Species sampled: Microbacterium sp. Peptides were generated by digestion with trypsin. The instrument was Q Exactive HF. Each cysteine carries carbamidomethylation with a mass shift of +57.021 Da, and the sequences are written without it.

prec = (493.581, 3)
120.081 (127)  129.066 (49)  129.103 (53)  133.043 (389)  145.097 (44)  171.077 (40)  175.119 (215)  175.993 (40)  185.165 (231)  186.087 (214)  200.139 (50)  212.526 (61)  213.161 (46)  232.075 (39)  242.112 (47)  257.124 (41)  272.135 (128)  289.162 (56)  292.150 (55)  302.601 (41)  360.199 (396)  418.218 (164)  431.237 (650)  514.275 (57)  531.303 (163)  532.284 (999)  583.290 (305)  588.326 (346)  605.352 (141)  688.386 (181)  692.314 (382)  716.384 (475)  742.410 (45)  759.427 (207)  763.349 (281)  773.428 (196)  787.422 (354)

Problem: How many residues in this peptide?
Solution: Its length is 13 residues.

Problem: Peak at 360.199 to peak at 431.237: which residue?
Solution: The step is 71.038; alanine (A) has residue mass 71.037 and matches it.

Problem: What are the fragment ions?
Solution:
  120.081 imm(F)
  133.043 imm(C(cam))
  175.119 y1
  186.087 internal-GQ
  232.075 internal-AC
  257.124 internal-GQA
  272.135 y2-NH3
  289.162 y2
  360.199 y3
  418.218 b3
  431.237 y4
  514.275 b4-NH3
  531.303 b4
  532.284 y5
  588.326 b5
  688.386 a6
  692.314 y6
  716.384 b6
  759.427 a7
  763.349 y7
  787.422 b7

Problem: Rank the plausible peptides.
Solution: FRNIGQACTAANR
Probability: 0.99

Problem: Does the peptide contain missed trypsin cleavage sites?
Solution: It contains 1, located after R2.

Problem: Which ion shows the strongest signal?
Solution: The ion observed at m/z 532.284 is y5. It represents the last 5 residues (TAANR), charge 1+.

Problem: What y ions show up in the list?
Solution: y1, y2, y3, y4, y5, y6 and y7.

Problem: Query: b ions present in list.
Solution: b3, b4, b5, b6 and b7.